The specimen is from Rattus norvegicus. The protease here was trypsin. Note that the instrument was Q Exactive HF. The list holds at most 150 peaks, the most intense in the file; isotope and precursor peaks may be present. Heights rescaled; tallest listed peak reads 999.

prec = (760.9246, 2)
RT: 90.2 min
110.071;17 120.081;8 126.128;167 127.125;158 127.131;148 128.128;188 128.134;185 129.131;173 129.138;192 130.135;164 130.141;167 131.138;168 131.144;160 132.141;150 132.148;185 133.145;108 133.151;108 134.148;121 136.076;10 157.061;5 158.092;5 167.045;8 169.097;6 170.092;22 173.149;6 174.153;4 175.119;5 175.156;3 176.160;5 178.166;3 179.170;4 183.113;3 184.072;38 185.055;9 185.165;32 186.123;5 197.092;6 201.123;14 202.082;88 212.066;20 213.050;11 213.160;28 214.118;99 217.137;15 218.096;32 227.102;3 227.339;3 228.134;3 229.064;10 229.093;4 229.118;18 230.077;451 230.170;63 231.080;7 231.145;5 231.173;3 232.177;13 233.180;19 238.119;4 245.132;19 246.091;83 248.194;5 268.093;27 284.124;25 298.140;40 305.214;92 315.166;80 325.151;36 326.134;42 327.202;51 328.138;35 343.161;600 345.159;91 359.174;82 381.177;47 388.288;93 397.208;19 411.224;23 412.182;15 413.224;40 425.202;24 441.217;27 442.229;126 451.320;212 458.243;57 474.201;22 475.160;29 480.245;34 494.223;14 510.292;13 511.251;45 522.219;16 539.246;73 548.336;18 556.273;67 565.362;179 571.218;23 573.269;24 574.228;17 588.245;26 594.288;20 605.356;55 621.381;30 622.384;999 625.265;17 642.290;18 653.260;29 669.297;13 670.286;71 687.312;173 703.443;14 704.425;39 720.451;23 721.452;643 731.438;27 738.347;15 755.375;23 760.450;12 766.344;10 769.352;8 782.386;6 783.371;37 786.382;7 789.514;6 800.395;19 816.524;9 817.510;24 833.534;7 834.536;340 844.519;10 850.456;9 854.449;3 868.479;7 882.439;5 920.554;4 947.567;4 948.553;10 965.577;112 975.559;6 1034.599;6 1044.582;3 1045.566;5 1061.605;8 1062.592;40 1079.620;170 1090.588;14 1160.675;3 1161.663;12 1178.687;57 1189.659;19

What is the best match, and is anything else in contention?
NDIVNMLVGNK(+304.21) - high

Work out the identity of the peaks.
126.128 = reporter, 127.125 = reporter, 127.131 = reporter, 128.128 = reporter, 128.134 = reporter, 129.131 = reporter, 129.138 = reporter, 130.135 = reporter, 130.141 = reporter, 131.138 = reporter, 131.144 = reporter, 132.141 = reporter, 132.148 = reporter, 133.145 = reporter, 133.151 = reporter, 134.148 = reporter, 185.165 = internal IV-CO, 186.123 = internal VN-CO, 201.123 = internal DI-CO, 202.082 = a2, 212.066 = b2-H2O, 213.050 = b2-NH3, 213.160 = internal IV, 214.118 = internal VN, 217.137 = internal ML-CO, 218.096 = internal NM-CO, 229.118 = internal DI, 230.077 = b2, 231.080 = b2 M+1, 245.132 = internal ML, 246.091 = internal NM, 305.214 = tag ion, 315.166 = a3, 325.151 = b3-H2O, 326.134 = b3-NH3, 327.202 = internal IVN, 343.161 = b3, 345.159 = internal VNM, 359.174 = internal NML, 425.202 = b4-NH3, 442.229 = b4, 451.320 = y1, 458.243 = internal IVNM, 539.246 = b5-NH3, 548.336 = y2-NH3, 556.273 = b5, 565.362 = y2, 605.356 = y3-NH3, 622.384 = y3, 669.297 = b6-H2O, 670.286 = b6-NH3, 687.312 = b6, 703.443 = y4-H2O, 704.425 = y4-NH3, 721.452 = y4, 782.386 = b7-H2O, 783.371 = b7-NH3, 800.395 = b7, 817.510 = y5-NH3, 834.536 = y5, 882.439 = b8-NH3, 948.553 = y6-NH3, 965.577 = y6, 1062.592 = y7-NH3, 1079.620 = y7, 1161.663 = y8-NH3, 1178.687 = y8

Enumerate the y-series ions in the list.
y1, y2, y3, y4, y5, y6, y7 and y8.

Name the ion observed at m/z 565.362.
Identity of m/z 565.362: y2 - the last 2 residues (NK), charge 1+.

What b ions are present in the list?
b2, b3, b4, b5, b6 and b7.

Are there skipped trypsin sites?
None were missed.